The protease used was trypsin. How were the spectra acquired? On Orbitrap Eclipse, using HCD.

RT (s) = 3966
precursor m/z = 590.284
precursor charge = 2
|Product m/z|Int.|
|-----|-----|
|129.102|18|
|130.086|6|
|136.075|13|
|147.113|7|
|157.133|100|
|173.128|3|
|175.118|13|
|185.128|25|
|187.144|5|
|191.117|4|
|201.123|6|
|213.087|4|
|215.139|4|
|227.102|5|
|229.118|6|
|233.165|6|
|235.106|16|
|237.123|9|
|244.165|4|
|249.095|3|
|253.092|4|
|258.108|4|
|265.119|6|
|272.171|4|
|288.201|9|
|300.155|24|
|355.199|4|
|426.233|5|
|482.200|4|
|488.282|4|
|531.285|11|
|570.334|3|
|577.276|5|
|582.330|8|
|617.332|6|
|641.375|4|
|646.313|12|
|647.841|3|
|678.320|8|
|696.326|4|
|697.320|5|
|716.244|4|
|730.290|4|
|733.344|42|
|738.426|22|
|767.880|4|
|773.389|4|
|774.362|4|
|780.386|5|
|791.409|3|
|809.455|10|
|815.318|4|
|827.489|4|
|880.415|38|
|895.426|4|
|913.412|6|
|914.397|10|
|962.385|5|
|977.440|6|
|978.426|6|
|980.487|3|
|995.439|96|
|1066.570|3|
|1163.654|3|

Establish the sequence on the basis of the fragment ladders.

From precursor m/z 590.284 and charge 2+, the neutral mass comes to 1178.553 Da.

Beginning at water plus a proton (19.018), read the y ions from the C-terminus:
y1 175.118: +156.100 = R
y2 288.201: +113.083 = L/I
y4 531.285: +243.084 = maybe D + Q, or E + N, or G + W; order not shown
y5 646.313: +115.028 = D
y6 733.344: +87.031 = S
y7 880.415: +147.071 = F
y8 995.439: +115.024 = D
Subtracting the last y ion from MH+: 184.12 = maybe A + L/I; order not shown

b ions: N-terminus first, starting mass one proton (1.007):
b2 185.128: +184.121 = maybe A + L/I; order not shown
b3 300.155: +115.027 = D

Sequence with mass gaps: [184.121]DFSD[243.084]LR. I and L are not distinguished.

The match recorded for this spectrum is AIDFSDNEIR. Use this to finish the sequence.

The gap of 184.121 is AI, calculated 184.121.
The gap of 243.084 is NE, calculated 243.086.
Its calculated mass is 1178.557 Da, and the precursor gives 1178.553.

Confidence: 99%
Ions assigned:
157.133 → a2
995.439 → y8
733.344 → y6
880.415 → y7
185.128 → b2
300.155 → b3
235.106 → internal FS
175.118 → y1
646.313 → y5
531.285 → y4
288.201 → y2
229.118 → internal ID
201.123 → internal ID-CO